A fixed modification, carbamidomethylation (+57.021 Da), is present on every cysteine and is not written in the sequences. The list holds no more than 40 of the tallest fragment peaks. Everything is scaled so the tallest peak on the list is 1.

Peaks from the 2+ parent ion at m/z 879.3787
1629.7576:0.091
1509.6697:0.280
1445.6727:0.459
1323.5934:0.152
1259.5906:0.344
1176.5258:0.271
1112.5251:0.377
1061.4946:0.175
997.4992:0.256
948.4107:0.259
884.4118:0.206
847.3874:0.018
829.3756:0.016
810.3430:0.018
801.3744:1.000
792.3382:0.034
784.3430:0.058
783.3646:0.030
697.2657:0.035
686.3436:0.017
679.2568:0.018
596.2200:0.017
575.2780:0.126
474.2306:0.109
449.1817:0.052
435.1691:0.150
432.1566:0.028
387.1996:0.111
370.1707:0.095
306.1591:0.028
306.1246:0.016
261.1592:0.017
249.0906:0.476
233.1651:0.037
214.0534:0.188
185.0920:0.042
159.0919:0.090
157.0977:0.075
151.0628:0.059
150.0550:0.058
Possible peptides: {"TM[Oxidation]WFDLM[Oxidation]PETSPRD": "99%"}
Chemical formula: C76H112N18O26S2
Calculated monoisotopic mass: 1756.7437 Da
Error: -0.5 ppm
Explained intensity: 89%
Bond coverage: 9 of 13
Protein match: Extended synaptotagmin-2-A isoform X1 (LOC113492714, A0A7E5VCV0)
Location: 808-821
Fragment annotation: 159.0919 (imm. W) | 185.0920 (b_2-CH4SO) | 249.0906 (b_2) | 370.1707 (y_3-NH3) | 387.1996 (y_3) | 435.1691 (b_3) | 449.1817 (internal WFD) | 474.2306 (y_4) | 575.2780 (y_5) | 596.2200 (internal M[Oxidation]WFD) | 679.2568 (b_5-H2O) | 697.2657 (b_5) | 783.3646 (y_7-H2O) | 784.3430 (y_7-NH3) | 792.3382 (b_6-H2O) | 801.3744 (y_7) | 810.3430 (b_6) | 884.4118 (y_8-CH4SO) | 948.4107 (y_8) | 997.4992 (y_9-CH4SO) | 1061.4946 (y_9) | 1112.5251 (y_10-CH4SO) | 1176.5258 (y_10) | 1259.5906 (y_11-CH4SO) | 1323.5934 (y_11) | 1445.6727 (y_12-CH4SO) | 1509.6697 (y_12)

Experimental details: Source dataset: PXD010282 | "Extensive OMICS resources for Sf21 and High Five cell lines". The study's record names Spodoptera frugiperda and Trichoplusia ni. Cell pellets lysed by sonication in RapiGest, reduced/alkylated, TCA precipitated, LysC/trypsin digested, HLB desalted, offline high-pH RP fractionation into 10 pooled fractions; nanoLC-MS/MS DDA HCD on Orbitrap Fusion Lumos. Recorded for this sample: strain: High Five; material: cells; extract: tryptic peptides, high pH reversed-phase prefractionated; method: MaxQuant Andromeda peak list, HCD FTMS. enzyme=trypsin. Charge deconvolution was applied to those fragments whose charge was readable.